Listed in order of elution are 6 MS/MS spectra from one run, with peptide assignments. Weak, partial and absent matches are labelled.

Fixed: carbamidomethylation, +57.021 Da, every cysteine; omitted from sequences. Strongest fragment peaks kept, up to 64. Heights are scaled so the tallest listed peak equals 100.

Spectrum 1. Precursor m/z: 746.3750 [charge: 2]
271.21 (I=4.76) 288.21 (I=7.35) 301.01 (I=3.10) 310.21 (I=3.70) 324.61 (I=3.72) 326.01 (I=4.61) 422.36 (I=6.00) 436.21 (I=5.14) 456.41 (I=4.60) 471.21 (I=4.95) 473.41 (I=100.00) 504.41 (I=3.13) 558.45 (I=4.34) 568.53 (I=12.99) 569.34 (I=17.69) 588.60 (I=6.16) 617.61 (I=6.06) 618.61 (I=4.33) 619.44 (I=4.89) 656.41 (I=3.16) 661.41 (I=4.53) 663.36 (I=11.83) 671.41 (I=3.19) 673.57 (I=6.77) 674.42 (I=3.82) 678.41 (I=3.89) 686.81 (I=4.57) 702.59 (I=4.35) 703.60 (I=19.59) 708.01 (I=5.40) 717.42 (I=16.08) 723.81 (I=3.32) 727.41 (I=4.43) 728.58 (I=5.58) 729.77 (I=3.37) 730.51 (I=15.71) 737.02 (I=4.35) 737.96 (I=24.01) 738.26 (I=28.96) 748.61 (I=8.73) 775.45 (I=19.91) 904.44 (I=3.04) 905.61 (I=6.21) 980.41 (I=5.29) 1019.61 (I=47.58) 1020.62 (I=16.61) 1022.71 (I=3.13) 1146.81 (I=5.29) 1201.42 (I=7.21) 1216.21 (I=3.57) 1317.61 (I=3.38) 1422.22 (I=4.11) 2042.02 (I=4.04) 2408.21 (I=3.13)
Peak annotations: y2 +IR 288.21 | y4 +GQ 473.41 | y5 +D 588.60 | y6 +E 717.42 | y9++ +FRD 568.53 | b4 504.41 | b6 +RD 775.45 | b7 +E 904.44 | b8 +D 1019.61 | b11 +GQI 1317.61 | y2-NH3 271.21 | y4-NH3 456.41 | p-NH3++ 738.26 | b8 iso1 1020.62
Top candidate: INEFRDEDGQIR, probability 95%
Theoretical neutral mass: 1490.7114 Da
Mass error: +16.1 ppm
Share of listed intensity explained: 52%
From protein: Small ribosomal subunit protein bS1 (rpsA1, A0A975B6P7)

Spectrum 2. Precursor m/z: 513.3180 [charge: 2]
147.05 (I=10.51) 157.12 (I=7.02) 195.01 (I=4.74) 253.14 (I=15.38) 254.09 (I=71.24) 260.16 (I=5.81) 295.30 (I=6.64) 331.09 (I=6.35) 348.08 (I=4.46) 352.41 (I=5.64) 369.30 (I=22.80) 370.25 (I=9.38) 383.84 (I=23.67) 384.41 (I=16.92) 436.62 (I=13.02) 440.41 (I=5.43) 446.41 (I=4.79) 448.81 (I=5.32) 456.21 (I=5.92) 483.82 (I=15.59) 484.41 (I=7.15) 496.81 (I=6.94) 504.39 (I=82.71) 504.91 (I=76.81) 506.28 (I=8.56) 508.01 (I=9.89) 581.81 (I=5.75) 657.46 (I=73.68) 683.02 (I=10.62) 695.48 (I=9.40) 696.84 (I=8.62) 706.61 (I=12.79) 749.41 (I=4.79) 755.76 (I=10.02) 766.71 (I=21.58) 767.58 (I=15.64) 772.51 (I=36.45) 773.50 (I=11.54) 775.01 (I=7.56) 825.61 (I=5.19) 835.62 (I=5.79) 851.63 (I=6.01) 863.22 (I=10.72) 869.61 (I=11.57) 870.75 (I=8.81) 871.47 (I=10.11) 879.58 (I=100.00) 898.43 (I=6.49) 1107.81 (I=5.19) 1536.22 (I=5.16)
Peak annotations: y1 +K 147.05 | y2 +I 260.16 | y6 657.46 | y7 +D 772.51 | y8 +P 869.61 | b2 +RP 254.09 | b3 +D 369.30 | b6 +IVN 695.48 | b7++ +A 383.84 | b8 +I 879.58 | b8++ 440.41 | b3-NH3 352.41 | b7-NH3 749.41 | p-H2O++ 504.39 | y7 iso1 773.50
Top candidate: RPDIVNAIK, probability 90%
Theoretical neutral mass: 1024.6029 Da
Mass error: +18.0 ppm
Share of listed intensity explained: 56%
From protein: Pterin-binding domain-containing protein (dnl_32590, A0A975B947)

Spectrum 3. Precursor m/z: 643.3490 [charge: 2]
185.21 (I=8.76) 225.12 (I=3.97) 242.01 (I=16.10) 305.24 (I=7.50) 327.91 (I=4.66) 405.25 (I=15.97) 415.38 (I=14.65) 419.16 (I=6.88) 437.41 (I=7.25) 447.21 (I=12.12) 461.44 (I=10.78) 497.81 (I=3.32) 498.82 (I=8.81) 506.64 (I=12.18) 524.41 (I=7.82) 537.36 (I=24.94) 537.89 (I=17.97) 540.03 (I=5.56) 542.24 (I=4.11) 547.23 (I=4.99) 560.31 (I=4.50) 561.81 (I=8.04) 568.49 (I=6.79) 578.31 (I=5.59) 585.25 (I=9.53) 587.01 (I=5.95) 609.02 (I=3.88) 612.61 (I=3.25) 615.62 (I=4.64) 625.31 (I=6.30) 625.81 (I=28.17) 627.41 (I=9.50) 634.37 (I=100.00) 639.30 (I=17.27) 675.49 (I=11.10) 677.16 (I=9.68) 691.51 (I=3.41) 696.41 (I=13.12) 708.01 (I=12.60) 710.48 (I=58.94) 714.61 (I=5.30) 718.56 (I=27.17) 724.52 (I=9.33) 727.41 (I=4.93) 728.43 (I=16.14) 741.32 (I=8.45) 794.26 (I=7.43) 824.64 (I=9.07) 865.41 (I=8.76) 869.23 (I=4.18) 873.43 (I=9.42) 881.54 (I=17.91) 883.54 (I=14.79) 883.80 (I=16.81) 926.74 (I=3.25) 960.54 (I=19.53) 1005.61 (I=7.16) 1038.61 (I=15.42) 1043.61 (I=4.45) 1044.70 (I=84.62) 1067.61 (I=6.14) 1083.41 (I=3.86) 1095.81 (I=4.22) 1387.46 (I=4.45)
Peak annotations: y7 718.56 | y8 +Y 881.54 | y9 +Y 1044.70 | y10++ +Q 587.01 | b3 +LQY 405.25 | b4 +Y 568.49 | b5 +A 639.30 | b6 +G 696.41 | b9 +QTL 1038.61 | b2-NH3 225.12 | p-H2O++ 634.37
Top candidate: LQYYAGQTLTK, probability 95%
Theoretical neutral mass: 1284.6714 Da
Mass error: +9.4 ppm
Share of listed intensity explained: 37%
From protein: C4-TRAP dicarboxylate transporter periplasmatic binding protein (dctP1, A0A975B767)

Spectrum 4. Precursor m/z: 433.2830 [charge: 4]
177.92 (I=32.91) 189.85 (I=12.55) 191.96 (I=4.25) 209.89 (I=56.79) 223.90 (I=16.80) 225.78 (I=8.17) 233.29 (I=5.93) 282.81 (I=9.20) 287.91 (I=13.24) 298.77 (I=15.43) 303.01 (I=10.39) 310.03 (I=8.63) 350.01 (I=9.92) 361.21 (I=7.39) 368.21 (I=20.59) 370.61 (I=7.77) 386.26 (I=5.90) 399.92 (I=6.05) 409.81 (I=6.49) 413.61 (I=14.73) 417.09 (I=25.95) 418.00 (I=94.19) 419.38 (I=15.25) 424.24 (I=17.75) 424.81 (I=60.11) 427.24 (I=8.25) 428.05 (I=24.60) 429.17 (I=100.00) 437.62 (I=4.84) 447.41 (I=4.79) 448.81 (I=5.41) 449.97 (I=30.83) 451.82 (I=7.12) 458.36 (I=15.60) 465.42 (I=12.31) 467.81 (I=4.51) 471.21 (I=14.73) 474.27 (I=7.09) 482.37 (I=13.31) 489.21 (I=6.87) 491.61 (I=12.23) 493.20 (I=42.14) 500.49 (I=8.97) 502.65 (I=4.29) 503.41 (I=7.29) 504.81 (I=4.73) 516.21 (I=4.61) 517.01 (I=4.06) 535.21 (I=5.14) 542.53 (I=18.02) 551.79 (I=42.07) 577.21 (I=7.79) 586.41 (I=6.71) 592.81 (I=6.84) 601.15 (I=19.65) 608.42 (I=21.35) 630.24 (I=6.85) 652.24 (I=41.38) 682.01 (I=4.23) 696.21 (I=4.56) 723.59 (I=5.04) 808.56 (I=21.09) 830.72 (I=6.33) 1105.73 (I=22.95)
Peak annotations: -
Top candidate: unknown

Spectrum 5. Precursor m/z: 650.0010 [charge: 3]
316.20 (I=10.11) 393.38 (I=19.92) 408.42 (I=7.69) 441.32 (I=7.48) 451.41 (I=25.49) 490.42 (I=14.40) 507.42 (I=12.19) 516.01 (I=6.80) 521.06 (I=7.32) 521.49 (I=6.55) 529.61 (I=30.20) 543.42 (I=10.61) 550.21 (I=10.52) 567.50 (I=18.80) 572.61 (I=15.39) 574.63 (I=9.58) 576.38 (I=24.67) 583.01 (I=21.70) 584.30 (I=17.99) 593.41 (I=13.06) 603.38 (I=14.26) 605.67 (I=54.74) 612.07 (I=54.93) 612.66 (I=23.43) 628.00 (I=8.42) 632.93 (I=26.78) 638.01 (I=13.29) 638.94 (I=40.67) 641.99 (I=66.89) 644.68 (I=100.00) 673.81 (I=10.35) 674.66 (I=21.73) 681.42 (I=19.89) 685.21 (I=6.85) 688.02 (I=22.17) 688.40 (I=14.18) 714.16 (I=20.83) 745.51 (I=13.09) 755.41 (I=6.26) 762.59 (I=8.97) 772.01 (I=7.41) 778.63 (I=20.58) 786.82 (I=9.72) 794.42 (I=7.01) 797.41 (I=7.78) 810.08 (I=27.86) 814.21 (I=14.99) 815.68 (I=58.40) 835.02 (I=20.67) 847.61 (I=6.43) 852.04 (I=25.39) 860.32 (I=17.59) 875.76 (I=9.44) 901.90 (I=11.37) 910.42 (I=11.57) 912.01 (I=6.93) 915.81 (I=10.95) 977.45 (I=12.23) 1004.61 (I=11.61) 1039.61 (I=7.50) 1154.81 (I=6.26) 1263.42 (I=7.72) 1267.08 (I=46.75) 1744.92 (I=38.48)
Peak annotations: y3 +FVK 393.38 | y6 +QLQ 762.59 | y8 +NQ 1004.61 | y9++ +E 567.50 | y11++ +KI 688.02 | y14++ +TKD 860.32 | y15+++ +N 612.07 | b7 815.68 | b7++ 408.42 | b9++ +EN 529.61 | b12++ +QQL 714.16 | b13++ +Q 778.63 | b14++ +F 852.04 | b15++ +V 901.90 | b4-H2O 441.32 | b6-NH3 685.21 | b7-H2O 797.41 | y12++ or y6-NH3 745.51
Top candidate: DNTKDKIENQQLQFVK, probability 98%
Theoretical neutral mass: 1947.0062 Da
Mass error: -12.8 ppm
Share of listed intensity explained: 29%
From protein: Ion-translocating oxidoreductase complex subunit G (rnfG2, A0A975B7E0)

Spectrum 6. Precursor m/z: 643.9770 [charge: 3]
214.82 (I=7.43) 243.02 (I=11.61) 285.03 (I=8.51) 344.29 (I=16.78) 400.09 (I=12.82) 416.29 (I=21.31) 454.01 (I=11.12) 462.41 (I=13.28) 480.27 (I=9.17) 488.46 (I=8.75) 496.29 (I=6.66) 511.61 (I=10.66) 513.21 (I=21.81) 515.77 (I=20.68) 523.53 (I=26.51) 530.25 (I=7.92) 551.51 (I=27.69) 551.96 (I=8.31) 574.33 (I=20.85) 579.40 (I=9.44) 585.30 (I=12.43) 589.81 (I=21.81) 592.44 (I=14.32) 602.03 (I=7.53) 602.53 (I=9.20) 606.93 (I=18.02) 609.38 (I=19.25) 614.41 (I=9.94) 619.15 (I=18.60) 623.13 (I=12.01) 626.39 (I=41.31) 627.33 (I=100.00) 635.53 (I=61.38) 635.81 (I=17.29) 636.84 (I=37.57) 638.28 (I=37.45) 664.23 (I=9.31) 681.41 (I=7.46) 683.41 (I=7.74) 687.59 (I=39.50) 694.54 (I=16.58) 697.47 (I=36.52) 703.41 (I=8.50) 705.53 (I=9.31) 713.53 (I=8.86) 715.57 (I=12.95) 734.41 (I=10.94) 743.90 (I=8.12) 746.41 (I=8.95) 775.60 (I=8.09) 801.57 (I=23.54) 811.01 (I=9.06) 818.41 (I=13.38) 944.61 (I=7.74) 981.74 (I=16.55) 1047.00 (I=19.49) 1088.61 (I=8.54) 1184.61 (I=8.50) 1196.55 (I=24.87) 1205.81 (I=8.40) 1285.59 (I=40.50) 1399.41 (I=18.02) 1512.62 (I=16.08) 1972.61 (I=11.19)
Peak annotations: -
Top candidate: unknown

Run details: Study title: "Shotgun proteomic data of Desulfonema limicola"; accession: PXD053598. Species sampled: Desulfonema limicola str. Jadebusen. Proteogenomic study of substrate-dependent catabolic and regulatory networks in the sulfate-reducing family Desulfobacteraceae. This dataset covers shotgun proteomes (soluble fraction) of Desulfonema limicola grown anaerobically with different organic substrates, here butyrate and a fatty acid mix, in biological replicates. The sample: strain: Jadebusen; material: cells; extract: whole-cell urea/thiourea lysate, tryptic in-solution digest (shotgun). Enzyme: trypsin. The peptides were measured on Bruker Daltonics amaZon series. The fragment scans are low resolution (about ±0.5 m/z).